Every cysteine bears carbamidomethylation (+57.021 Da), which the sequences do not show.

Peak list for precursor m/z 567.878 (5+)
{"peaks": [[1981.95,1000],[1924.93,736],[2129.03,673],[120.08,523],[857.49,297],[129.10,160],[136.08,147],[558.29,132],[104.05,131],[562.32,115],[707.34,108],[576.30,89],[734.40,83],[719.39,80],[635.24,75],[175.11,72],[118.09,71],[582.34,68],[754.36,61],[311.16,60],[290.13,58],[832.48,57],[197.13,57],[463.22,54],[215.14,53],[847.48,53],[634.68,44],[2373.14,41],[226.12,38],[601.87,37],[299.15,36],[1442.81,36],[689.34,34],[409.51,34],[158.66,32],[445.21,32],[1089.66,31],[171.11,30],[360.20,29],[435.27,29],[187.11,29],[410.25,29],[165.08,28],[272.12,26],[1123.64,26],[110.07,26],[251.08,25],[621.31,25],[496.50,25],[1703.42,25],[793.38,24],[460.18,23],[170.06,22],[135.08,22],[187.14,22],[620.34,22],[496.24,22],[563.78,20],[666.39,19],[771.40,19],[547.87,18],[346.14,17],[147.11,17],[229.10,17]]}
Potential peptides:
  TPYTIMFGPDKCGEDYKLHFIFR, probability 90%
Elemental formula: C132H191N31O35S2
Measured neutral mass: 2834.354 Da
Ion assignments: {"1981.95": "y16+", "1924.93": "y15+", "2129.03": "y17+", "120.08": "immonium F", "136.08": "immonium Y", "558.29": "b5-H2O+", "104.05": "immonium M", "562.32": "y8++", "707.34": "b6+", "576.30": "b5+", "719.39": "y5+", "582.34": "y4+", "832.48": "y6+", "197.13": "TI-H2O internal", "463.22": "b4+", "215.14": "TI internal", "2373.14": "y19+", "689.34": "b6-H2O+", "445.21": "b4-H2O+", "171.11": "a2+", "360.20": "y5++", "435.27": "y3+", "1123.64": "y8+", "110.07": "immonium H", "187.14": "TI-CO internal"}

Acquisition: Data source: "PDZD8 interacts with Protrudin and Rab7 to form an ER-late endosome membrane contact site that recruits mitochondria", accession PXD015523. Organism of origin: Homo sapiens. DSP-crosslinked HCT116 lysates; antibody pull-down on protein G magnetic beads, on-column trypsin digestion, C18 StageTips; 50 cm PepMap column, 140 min gradient, Q Exactive Plus, data-dependent top-10 HCD; MaxQuant/Andromeda peak lists. Experimental condition: strain: HCT116; material: cells; treatment: DSP crosslinking; extract: immunoprecipitation, on-bead tryptic digest. The digestion used trypsin. The mass spectrometer used for acquisition was Q Exactive Plus. Charge deconvolution was applied to those fragments whose charge was readable.